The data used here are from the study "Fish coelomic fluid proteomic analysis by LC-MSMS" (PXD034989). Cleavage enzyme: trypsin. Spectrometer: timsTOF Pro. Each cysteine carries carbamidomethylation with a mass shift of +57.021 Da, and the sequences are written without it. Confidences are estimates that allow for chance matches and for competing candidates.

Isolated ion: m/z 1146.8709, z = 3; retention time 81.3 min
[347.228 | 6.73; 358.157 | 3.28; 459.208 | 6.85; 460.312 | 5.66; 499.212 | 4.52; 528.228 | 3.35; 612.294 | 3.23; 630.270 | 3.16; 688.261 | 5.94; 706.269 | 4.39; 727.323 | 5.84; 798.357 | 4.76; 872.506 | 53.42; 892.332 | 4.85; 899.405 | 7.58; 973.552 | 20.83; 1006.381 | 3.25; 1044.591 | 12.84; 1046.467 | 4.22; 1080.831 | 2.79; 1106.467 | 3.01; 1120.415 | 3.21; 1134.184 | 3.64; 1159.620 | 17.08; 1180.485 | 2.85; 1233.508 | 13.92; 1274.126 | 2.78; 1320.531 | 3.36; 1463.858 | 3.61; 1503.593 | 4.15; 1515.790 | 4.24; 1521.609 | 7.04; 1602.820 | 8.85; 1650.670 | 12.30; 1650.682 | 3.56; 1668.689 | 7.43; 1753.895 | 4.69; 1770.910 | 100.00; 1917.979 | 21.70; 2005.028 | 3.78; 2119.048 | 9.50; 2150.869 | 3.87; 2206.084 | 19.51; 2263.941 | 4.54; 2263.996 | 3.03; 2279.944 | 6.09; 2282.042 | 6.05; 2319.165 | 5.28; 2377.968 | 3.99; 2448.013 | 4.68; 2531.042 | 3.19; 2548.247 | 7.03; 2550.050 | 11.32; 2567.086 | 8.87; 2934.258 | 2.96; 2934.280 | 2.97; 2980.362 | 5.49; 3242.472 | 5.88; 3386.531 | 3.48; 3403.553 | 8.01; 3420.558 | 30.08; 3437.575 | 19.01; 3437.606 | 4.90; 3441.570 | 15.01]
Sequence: DEITSCGENNLSNSFPASQDLDATPESVITVK
Match probability: 0.99
Runners-up: none found
Chemical formula: C143H228N38O58S
Precursor mass error: +3.7 ppm
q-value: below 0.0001
Observed mass: 3437.591 Da
Residues whose order the peaks leave open: D1-I3, S5-C6, G7-E8, N13-S14, P16-A17, Q19-L21, P25-V28, T30-K32
Fragment ions: y3 = 347.228; b3 = 358.157; b4 = 459.208; y4 = 460.312; int. PASQD = 499.212; b5-H2O = 528.228; int. PASQDL = 612.294; b6-H2O = 688.261; b6 = 706.269; y8 = 872.506; b8 = 892.332; y9 = 973.552; b9 = 1006.381; y10 = 1044.591; b10 = 1120.415; y11 = 1159.620; b11 = 1233.508; y24 2+ = 1274.126; b12 = 1320.531; b14-H2O = 1503.593; y14 = 1515.790; b14 = 1521.609; y15 = 1602.820; b15-H2O = 1650.670; b15 = 1668.689; y17-NH3 = 1753.895; y17 = 1770.910; y18 = 1917.979; y20 = 2119.048; y21 = 2206.084; b21 = 2279.944; y22 = 2319.165; b22-NH3 = 2377.968; b23-H2O = 2448.013; b24-NH3 = 2550.050; b24 = 2567.086; y28 = 2980.362